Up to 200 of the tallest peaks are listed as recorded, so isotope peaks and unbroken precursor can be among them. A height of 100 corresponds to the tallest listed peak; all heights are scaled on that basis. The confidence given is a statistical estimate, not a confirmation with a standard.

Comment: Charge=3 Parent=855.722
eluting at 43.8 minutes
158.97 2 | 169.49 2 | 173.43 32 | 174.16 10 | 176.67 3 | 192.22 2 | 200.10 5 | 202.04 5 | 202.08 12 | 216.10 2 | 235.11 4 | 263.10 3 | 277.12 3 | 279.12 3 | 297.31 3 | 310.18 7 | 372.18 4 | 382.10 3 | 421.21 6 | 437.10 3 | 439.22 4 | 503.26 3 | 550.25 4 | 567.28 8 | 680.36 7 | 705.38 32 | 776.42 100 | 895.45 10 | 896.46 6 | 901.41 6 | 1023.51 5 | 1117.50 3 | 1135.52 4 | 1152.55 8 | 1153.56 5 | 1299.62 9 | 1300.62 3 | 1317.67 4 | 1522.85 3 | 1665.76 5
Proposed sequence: GAAAEGGSSNVFSMFEQSQIQEYK [0.90]
Mods: none
Formula: C110H165N29O40S
Monoisotopic mass: 2564.1489 Da
Cleavages seen: 10 of 23
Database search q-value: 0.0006
Neutral mass: 2564.144 Da
Residues whose order the peaks leave open: G1-A3, A4-V11, F12-M14, S18-Q19, Y23-K24
Peak identities:
| m/z | ion |
|---|---|
| 200.10 | b3 |
| 310.18 | y2 |
| 421.21 | y3-H2O |
| 439.22 | y3 |
| 503.26 | y8-H2O++ |
| 550.25 | y4-NH3 |
| 567.28 | y4 |
| 680.36 | y5 |
| 895.45 | y7 |
| 896.46 | y7 isotope |
| 901.41 | b11 |
| 1023.51 | y8 |
| 1152.55 | y9 |
| 1153.56 | y9 isotope |
| 1299.62 | y10 |
| 1300.62 | y10 isotope |

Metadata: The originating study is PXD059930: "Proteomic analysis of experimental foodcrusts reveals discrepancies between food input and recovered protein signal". The protease here was trypsin. Instrument: Orbitrap Fusion (fragmentation by HCD).